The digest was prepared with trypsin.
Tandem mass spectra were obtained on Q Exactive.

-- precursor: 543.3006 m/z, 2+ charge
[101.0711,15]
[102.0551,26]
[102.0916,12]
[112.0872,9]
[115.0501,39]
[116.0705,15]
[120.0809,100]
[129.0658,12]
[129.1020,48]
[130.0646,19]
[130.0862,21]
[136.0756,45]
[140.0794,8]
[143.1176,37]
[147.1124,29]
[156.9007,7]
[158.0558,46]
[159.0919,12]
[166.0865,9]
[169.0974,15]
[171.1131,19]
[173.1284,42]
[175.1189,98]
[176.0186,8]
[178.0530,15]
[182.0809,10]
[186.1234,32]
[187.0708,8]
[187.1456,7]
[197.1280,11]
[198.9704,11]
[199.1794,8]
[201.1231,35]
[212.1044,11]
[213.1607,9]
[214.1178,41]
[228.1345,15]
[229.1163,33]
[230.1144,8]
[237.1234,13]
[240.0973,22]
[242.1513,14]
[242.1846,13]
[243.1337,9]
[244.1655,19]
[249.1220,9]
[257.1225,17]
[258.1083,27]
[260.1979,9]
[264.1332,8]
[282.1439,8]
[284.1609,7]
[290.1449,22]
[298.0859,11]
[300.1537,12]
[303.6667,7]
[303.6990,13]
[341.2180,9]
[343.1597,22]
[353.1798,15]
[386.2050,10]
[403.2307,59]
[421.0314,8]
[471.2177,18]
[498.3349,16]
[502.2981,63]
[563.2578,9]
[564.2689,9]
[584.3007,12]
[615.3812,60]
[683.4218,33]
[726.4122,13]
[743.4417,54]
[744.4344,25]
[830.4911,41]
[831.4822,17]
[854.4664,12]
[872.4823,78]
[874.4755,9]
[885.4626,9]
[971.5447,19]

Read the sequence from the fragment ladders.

Precursor m/z 543.3006 at 2+ works out to 1084.587 Da neutral mass.

y ions in order from the C-terminus, measured from water plus a proton (19.018):
y1 175.1189: +156.1011 = R
y2 290.1449: +115.0260 = D
y3 403.2307: +113.0858 = L/I
y4 502.2981: +99.0674 = V
y5 615.3812: +113.0831 = L/I
y6 743.4417: +128.0605 = Q
y7 872.4823: +129.0406 = E
y8 971.5447: +99.0624 = V
Whole peptide (MH+) minus the last y ion: 114.05 = G with the terminal +57.02

b ions: N-terminus first, starting mass one proton (1.007):
b1 115.0501: +114.0428 = G with the terminal +57.02
b2 214.1178: +99.0677 = V
b3 343.1597: +129.0419 = E
b4 471.2177: +128.0580 = Q
b5 584.3007: +113.0830 = L/I

The peptide comes out as (cam)-GVEQLVLDR, calculated mass 1084.588 Da. The steps do not tell L from I, so the letters chosen there are not shown by the ladders.

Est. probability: 0.90
Interpreted peaks: 101.0711 (imm(Q)); 102.0551 (imm(E)); 112.0872 (imm(R-NH3)); 115.0501 (b1+); 175.1189 (y1+); 186.1234 (a2+); 214.1178 (b2+); 290.1449 (y2+); 341.2180 (int QLV); 343.1597 (b3+); 386.2050 (y3-NH3+); 403.2307 (y3+); 471.2177 (b4+); 502.2981 (y4+); 584.3007 (b5+); 615.3812 (y5+); 726.4122 (y6-NH3+); 743.4417 (y6+); 854.4664 (y7-H2O+); 872.4823 (y7+); 971.5447 (y8+)